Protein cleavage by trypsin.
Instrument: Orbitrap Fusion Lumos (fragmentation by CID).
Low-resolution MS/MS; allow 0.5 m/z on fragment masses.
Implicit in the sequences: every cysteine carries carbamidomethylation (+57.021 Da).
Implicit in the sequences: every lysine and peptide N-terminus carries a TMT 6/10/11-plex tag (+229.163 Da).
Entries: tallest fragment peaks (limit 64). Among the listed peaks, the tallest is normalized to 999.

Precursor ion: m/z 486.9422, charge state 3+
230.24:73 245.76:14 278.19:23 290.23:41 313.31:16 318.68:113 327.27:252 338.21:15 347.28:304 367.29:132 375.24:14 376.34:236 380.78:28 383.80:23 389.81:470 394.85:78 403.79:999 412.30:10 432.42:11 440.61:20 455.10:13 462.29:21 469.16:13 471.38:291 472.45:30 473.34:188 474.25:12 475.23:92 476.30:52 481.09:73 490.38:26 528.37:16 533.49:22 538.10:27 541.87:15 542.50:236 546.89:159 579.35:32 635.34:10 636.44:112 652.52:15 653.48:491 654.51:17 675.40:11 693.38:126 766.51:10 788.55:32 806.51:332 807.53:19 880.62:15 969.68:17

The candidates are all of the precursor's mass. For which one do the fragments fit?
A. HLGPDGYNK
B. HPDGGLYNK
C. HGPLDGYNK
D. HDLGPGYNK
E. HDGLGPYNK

It's B: HPDGGLYNK. Matches (b and y ions) = 12 for A, 22 for B, 12 for C, 15 for D and 14 for E.

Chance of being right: 99%
What each peak is: 290.23 is b3^2+, 318.68 is b4^2+, 327.27 is y3^2+, 347.28 is b5^2+, 367.29 is b1, 376.34 is y1, 383.80 is y4^2+, 394.85 is b6-H2O^2+, 403.79 is b6^2+, 473.34 is y2-NH3, 474.25 is y2-NH3 iso1, 481.09 is p-H2O^3+, 490.38 is y2, 533.49 is b8-H2O^2+, 542.50 is b8^2+, 546.89 is y8^2+, 579.35 is b3, 636.44 is b4 or y3-NH3, 653.48 is y3, 654.51 is y3 iso1, 693.38 is b5, 766.51 is y4, 788.55 is b6-H2O, 806.51 is b6, 807.53 is b6 iso1